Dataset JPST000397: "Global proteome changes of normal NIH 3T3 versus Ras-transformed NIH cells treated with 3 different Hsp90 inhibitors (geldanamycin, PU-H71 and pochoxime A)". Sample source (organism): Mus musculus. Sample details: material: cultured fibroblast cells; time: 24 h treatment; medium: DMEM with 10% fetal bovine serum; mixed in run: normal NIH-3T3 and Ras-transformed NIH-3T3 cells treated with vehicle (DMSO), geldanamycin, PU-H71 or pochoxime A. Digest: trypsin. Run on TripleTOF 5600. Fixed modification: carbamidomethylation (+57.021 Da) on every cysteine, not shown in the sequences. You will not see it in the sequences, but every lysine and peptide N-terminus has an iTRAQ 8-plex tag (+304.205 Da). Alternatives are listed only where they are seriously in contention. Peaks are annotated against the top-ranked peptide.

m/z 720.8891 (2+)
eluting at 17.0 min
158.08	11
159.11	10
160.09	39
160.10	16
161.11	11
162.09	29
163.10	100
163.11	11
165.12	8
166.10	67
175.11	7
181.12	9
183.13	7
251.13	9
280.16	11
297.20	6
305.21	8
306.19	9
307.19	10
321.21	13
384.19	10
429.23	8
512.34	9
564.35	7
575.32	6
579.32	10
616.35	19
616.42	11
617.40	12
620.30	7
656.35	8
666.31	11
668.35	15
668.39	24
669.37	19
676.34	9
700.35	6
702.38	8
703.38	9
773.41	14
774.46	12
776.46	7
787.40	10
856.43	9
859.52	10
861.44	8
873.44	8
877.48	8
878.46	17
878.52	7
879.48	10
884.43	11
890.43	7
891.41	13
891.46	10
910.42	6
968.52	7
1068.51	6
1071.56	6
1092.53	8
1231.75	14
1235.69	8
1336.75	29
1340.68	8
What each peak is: none made
Shortlist: no peptide assigned
Neutral mass: 1439.764 Da